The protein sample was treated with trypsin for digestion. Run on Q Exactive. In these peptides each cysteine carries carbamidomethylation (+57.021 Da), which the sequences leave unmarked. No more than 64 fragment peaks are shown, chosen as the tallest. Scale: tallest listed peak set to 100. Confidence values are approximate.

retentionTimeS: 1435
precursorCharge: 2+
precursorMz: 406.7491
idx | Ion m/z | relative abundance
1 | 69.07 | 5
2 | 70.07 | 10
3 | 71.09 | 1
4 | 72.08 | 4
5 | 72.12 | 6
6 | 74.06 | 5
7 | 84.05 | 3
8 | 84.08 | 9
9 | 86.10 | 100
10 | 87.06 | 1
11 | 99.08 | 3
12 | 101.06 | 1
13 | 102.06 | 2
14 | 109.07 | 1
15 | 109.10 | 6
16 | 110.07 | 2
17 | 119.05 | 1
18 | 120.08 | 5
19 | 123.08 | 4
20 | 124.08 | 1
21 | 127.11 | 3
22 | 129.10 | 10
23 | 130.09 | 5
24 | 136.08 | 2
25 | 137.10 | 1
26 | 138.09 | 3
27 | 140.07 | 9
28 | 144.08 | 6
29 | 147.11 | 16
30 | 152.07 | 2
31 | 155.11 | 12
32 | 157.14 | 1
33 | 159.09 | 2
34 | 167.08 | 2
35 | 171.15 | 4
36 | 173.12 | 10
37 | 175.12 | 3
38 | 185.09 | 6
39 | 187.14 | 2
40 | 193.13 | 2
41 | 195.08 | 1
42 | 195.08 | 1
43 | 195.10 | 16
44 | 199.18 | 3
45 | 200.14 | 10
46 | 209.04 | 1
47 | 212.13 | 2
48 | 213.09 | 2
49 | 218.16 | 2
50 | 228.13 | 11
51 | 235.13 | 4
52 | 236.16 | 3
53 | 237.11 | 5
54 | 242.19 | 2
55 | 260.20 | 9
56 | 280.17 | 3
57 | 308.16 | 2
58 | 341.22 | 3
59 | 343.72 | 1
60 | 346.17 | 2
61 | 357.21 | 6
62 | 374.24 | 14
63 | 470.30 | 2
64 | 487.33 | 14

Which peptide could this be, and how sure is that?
{"[-17.0265]-QTIINIK": "99%"}

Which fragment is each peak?
74.06 imm. T, 84.05 a1, 84.08 imm. K-NH3, 86.10 imm. L/I, 87.06 imm. N, 129.10 y1-H2O, 130.09 y1-NH3, 147.11 y1, 185.09 a2, 195.08 b2-H2O, 200.14 int(IN-CO), 213.09 b2, 228.13 int(IN), 242.19 y2-H2O, 260.20 y2, 308.16 b3-H2O, 341.22 int(IIN), 357.21 y3-NH3, 374.24 y3, 470.30 y4-NH3, 487.33 y4

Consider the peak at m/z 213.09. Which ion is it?
The annotation at m/z 213.09 is b2, which stands for the first 2 residues (QT), charge 1+.